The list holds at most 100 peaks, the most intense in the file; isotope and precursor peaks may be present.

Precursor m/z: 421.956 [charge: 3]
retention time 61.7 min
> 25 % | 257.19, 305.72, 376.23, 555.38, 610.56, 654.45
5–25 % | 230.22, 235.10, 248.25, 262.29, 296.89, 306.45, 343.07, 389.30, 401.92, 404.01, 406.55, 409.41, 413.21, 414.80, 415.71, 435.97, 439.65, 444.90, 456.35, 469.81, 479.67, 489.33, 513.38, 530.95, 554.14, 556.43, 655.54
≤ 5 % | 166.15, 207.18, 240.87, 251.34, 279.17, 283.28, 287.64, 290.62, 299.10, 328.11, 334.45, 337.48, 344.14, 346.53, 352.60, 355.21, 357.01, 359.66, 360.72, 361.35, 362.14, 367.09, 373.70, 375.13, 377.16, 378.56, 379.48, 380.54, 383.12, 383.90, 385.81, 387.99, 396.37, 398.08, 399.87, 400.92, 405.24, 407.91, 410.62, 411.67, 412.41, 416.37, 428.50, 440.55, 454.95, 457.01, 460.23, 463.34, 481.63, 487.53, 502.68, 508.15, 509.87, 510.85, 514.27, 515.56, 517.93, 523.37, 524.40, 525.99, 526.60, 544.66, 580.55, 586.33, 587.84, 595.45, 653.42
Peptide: [TMT6plex]-LIVVPHK[TMT6plex]
Probability: 98%
Lower-ranked matches: none close
Modified residues: a TMT 6/10/11-plex tag on the N-terminus and a TMT 6/10/11-plex tag on K7; Elemental formula: C55[13C]8H108N12[15N]2O12; Intensity explained: 42%; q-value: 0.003; From protein: Heparin cofactor 2 (SERPIND1, P05546); Position in protein: 356-362; Taxon: Homo sapiens; Neutral mass: 1262.846 Da; Cleavage: one end was not made by the enzyme; Stretches of unproven order: L1-I2
Fragment ions: [(257.19, "y2++"), (305.72, "y3++"), (376.23, "y1"), (377.16, "y1 M+1"), (456.35, "b2"), (513.38, "y2"), (514.27, "y2 M+1"), (555.38, "b3"), (556.43, "b3 M+1"), (654.45, "b4"), (655.54, "b4 M+1")]

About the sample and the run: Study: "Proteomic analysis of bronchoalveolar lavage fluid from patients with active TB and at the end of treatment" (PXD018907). Organism of origin: Homo sapiens. Sample conditions: material: bronchoalveolar lavage fluid supernatant; mixed groups: active TB pretreatment and end of treatment in one TMT set; extract: albumin and IgG depleted, C18 StageTip fractionated peptides; fraction: fraction 9. Proteolysis was carried out with trypsin. Tandem mass spectra were obtained on Orbitrap Fusion Lumos by means of CID fragmentation. Fragment tolerance: 0.5 m/z.